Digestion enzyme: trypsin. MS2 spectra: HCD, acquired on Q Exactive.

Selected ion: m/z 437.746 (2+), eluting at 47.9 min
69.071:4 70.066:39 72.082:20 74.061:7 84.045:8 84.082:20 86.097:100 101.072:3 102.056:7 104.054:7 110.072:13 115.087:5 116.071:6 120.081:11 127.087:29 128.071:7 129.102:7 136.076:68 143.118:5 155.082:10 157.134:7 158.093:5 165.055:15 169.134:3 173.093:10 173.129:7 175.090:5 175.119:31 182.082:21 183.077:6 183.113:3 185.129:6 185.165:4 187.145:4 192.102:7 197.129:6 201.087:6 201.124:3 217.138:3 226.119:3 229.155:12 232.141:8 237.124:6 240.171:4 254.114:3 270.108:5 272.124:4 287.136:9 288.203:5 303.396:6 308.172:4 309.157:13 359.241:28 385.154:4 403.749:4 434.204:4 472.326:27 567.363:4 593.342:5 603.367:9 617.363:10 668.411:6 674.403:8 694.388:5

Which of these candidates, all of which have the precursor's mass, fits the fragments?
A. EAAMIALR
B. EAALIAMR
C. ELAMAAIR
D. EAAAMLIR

Answer: A (EAAMIALR).

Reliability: high, 99%
Fragment annotation: 86.097 is immonium L/I | 175.119 is y1 | 359.241 is y3 | 472.326 is y4 | 173.093 is a2 | 603.367 is y5 | 84.045 is immonium E-H2O | 674.403 is y6 | 102.056 is a1 | 104.054 is immonium M | 201.087 is b2 | 183.077 is b2-H2O | 288.203 is y2 | 158.093 is y1-NH3 | 272.124 is b3 | 385.154 is b4-H2O | 254.114 is b3-H2O